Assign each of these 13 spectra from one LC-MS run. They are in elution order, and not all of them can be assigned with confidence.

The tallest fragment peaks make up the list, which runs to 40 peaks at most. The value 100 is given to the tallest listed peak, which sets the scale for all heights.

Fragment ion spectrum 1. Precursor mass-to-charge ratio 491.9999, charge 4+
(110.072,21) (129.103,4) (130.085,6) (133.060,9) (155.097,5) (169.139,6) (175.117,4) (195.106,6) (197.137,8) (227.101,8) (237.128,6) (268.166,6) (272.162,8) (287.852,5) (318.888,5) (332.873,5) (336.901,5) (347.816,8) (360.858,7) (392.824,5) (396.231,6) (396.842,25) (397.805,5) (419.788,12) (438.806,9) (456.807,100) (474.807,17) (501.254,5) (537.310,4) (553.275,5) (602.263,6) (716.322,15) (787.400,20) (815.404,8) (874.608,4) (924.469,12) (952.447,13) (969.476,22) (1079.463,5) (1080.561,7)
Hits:
- SREQTNVHKPVALQEDN: 0.90
Matched intensity: 21%
Observed mass: 1963.970 Da
Ion assignments: 110.072 is imm(H), 133.060 is y1+, 360.858 is b9+++, 716.322 is b6+, 815.404 is b7+, 924.469 is a8+, 952.447 is b8+, 1080.561 is b9+

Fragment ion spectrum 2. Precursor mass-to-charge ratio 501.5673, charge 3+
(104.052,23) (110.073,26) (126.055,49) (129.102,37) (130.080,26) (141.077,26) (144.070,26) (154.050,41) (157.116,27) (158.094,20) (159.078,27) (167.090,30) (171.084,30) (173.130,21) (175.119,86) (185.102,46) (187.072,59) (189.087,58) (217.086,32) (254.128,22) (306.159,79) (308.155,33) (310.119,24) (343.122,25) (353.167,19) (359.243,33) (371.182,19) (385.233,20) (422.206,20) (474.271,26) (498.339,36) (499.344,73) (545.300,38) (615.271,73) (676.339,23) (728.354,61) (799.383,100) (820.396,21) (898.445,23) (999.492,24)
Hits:
- SEGETTVAIGHDMR: 0.99
Matched intensity: 47%
Observed mass: 1501.680 Da
Ion assignments: 104.052 is imm(M), 110.073 is imm(H), 158.094 is y1-NH3+, 159.078 is int EG-CO, 175.119 is y1+, 187.072 is int EG, 189.087 is a2+, 217.086 is b2+, 306.159 is y2+, 615.271 is y5+, 728.354 is y6+, 799.383 is y7+, 898.445 is y8+, 999.492 is y9+

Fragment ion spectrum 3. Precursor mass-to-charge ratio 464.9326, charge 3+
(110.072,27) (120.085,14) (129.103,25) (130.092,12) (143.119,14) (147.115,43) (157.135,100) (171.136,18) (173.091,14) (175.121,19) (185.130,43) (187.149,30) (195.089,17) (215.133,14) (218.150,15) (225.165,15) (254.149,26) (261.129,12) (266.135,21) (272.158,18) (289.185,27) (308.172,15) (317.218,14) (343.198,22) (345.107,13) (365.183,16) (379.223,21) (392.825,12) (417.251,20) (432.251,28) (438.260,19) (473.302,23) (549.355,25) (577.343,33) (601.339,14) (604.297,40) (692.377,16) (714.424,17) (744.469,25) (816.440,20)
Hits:
- VVAHGIVLGDDGLK: 0.90
Matched intensity: 31%
Observed mass: 1391.776 Da
Ion assignments: 110.072 is imm(H), 129.103 is y1-H2O+, 147.115 is y1+, 308.172 is int VAH, 317.218 is y3+, 345.107 is int GDDG, 432.251 is y4+, 549.355 is a6+, 577.343 is b6+, 604.297 is y6+, 816.440 is y8+

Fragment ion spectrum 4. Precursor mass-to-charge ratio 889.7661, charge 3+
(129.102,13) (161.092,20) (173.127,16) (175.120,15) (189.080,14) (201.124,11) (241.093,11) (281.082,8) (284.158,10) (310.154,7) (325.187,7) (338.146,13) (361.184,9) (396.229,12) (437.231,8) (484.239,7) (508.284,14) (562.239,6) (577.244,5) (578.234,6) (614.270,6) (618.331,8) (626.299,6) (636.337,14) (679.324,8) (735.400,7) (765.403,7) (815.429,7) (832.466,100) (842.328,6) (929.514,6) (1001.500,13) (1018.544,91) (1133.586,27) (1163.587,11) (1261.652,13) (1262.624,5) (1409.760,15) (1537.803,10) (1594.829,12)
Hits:
- TSLDGNGGVNGTGEFKDWPVQAVYR: 0.90
Matched intensity: 63%
Observed mass: 2666.276 Da
Ion assignments: 161.092 is a2+, 173.127 is int SL-CO, 175.120 is y1+, 201.124 is int SL, 284.158 is b3-H2O+, 325.187 is int PVQ, 508.284 is y4+, 636.337 is y5+, 815.429 is y7-NH3+, 832.466 is y7+, 1018.544 is y8+, 1133.586 is y9+, 1261.652 is y10+, 1537.803 is y12+, 1594.829 is y13+

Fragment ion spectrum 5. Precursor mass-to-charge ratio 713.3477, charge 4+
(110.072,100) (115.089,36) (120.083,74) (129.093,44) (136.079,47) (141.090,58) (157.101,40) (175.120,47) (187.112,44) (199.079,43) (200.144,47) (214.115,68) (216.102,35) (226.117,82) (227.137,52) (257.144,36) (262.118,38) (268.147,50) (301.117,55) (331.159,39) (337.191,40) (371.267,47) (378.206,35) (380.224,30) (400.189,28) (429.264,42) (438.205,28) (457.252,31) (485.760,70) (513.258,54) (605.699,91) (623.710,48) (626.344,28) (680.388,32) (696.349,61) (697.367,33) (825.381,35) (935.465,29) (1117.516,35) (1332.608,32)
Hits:
- VNVEDTERTITFLDTPGHEAFTAMR: 0.60
Observed mass: 2849.362 Da
Ion assignments: 110.072 is imm(H), 120.083 is imm(F), 175.120 is y1+, 214.115 is b2+, 696.349 is y6+, 825.381 is y7+, 1332.608 is y12+

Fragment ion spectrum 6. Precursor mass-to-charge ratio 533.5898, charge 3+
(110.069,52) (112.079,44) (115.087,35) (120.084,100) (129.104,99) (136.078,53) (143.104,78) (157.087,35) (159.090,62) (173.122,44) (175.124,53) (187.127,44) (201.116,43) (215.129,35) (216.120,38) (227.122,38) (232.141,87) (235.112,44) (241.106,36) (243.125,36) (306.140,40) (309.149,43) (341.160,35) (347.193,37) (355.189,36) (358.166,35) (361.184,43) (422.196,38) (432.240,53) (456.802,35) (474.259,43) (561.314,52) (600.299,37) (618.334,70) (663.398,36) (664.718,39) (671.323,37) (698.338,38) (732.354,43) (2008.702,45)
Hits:
- FALEGYWNGSIEGR: 0.90
Matched intensity: 27%
Observed mass: 1597.748 Da
Ion assignments: 120.084 is imm(F), 136.078 is imm(Y), 159.090 is imm(W), 232.141 is y2+, 358.166 is y7-NH3++, 361.184 is y3+, 474.259 is y4+, 600.299 is y6-H2O+, 732.354 is y7+

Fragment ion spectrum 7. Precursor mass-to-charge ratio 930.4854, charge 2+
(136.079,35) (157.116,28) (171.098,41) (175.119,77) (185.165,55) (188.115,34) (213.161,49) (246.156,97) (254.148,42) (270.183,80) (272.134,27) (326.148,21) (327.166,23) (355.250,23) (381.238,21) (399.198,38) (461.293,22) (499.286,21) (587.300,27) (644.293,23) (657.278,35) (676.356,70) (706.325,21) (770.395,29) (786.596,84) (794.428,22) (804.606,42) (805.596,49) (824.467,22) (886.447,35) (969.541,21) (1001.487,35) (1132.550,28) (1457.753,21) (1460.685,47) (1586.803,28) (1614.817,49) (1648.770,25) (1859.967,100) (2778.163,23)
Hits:
- VLGLAQEMADRLTSEAR: 0.90
Matched intensity: 44%
Observed mass: 1858.956 Da
Ion assignments: 175.119 is y1+, 185.165 is a2+, 213.161 is b2+, 246.156 is y2+, 270.183 is b3+, 676.356 is y6+, 1001.487 is y9-NH3+, 1132.550 is y10-NH3+, 1460.685 is y13-NH3+, 1614.817 is b15+, 1859.967 is prec+

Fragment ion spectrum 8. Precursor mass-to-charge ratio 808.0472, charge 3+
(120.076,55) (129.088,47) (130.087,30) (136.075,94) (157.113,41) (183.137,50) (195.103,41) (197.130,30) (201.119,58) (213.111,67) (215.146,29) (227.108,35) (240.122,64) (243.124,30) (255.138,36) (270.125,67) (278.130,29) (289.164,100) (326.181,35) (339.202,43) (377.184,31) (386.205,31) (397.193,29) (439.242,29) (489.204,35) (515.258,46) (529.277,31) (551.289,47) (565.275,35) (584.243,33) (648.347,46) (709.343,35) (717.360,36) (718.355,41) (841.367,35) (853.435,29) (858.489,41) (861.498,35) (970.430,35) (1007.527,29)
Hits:
- GGYMDGNALTAEQVNAIAELDNR: 0.60
Observed mass: 2421.120 Da
Ion assignments: 136.075 is imm(Y), 289.164 is y2+, 717.360 is y6+

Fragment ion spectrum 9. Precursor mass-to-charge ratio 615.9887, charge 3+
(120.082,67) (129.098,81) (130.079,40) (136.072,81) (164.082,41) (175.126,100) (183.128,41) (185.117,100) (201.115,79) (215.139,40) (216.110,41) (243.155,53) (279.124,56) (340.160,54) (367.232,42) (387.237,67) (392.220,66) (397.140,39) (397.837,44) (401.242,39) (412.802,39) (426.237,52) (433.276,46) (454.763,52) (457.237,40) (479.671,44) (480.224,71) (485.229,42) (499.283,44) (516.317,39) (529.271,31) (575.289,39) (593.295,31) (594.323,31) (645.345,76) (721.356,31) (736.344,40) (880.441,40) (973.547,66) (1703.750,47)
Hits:
- VGDGKVWMTNIEELVR: 0.90
Matched intensity: 14%
Observed mass: 1844.944 Da
Ion assignments: 457.237 is b5+, 499.283 is y4-NH3+, 516.317 is y4+, 645.345 is y5+, 721.356 is b13-H2O++, 973.547 is y8+

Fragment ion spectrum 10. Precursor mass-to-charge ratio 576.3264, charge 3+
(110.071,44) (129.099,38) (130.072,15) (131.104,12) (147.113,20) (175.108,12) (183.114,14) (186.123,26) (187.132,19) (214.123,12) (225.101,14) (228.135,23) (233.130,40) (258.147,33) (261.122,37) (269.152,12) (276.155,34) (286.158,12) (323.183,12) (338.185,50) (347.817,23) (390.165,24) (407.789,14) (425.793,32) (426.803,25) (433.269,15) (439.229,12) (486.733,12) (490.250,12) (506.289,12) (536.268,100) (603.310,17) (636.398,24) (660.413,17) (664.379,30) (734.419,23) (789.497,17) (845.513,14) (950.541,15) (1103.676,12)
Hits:
- INVISHLLSTIPYEK: 0.90
Matched intensity: 39%
Observed mass: 1725.957 Da
Ion assignments: 110.071 is imm(H), 147.113 is y1+, 228.135 is b2+, 258.147 is y2-H2O+, 276.155 is y2+, 338.185 is int ISH, 390.165 is int PYE, 536.268 is y4+, 664.379 is b6+

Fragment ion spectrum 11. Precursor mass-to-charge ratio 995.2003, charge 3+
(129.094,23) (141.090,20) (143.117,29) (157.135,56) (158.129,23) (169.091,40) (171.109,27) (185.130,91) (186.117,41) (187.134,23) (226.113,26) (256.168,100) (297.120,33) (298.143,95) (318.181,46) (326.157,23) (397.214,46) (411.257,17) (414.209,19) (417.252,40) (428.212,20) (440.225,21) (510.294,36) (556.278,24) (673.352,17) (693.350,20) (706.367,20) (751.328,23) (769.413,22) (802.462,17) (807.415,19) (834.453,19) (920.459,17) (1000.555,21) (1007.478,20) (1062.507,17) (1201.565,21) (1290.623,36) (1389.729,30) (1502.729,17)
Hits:
- AIAVEGQPAEVLVQQAEHLNADAIVVGNK: 0.60
Observed mass: 2982.579 Da
Ion assignments: 157.135 is a2+, 185.130 is b2+, 256.168 is b3+, 298.143 is int PAE, 318.181 is y3+, 397.214 is int PAEV, 417.252 is y4+, 1000.555 is y10+

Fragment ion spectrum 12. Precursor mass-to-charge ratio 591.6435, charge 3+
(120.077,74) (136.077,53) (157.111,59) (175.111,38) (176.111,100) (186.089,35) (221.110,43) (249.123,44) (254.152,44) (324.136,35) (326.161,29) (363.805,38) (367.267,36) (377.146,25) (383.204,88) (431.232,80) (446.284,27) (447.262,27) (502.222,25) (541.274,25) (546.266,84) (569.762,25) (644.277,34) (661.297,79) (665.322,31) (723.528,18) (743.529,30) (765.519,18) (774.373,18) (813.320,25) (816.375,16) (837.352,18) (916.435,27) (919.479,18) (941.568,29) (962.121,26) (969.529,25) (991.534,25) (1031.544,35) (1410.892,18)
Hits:
- FTPGVEIIAAIDDAGQR: 0.90
Matched intensity: 22%
Observed mass: 1771.909 Da
Ion assignments: 249.123 is b2+, 431.232 is y4+, 546.266 is y5+, 661.297 is y6+, 774.373 is y7+, 916.435 is y9+

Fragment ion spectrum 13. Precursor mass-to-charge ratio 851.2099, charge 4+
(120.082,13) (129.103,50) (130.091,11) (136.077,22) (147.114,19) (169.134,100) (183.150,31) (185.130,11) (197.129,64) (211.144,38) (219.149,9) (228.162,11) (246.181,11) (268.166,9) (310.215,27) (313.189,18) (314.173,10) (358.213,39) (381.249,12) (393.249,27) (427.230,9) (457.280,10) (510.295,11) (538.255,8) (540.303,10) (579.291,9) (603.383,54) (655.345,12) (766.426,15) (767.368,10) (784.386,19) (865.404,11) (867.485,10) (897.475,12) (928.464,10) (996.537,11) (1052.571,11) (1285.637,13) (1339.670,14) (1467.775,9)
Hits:
- AGLPVLAESTPSKNIDEIVKSAEGQTYPIFVK: 0.90
Matched intensity: 48%
Observed mass: 3400.810 Da
Ion assignments: 120.082 is imm(F), 129.103 is y1-H2O+, 136.077 is imm(Y), 147.114 is y1+, 197.129 is y3++, 246.181 is y2+, 268.166 is int GLP, 358.213 is int PIF, 381.249 is int PVLA, 393.249 is y3+, 427.230 is int PSKN, 457.280 is int PIFV, 603.383 is y5+, 867.485 is y7+, 1052.571 is y9+, 1339.670 is y12+, 1467.775 is y13+

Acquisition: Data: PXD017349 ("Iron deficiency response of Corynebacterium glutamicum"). Sample source (organism): Corynebacterium glutamicum ATCC 13032. Experimental condition: strain: ATCC 13032; genotype: wild type; material: cells; medium: glucose minimal medium; time: late exponential phase; treatment: regular iron; dose: 36 µM iron. Protease for the digest: trypsin. Data were collected on TripleTOF 6600.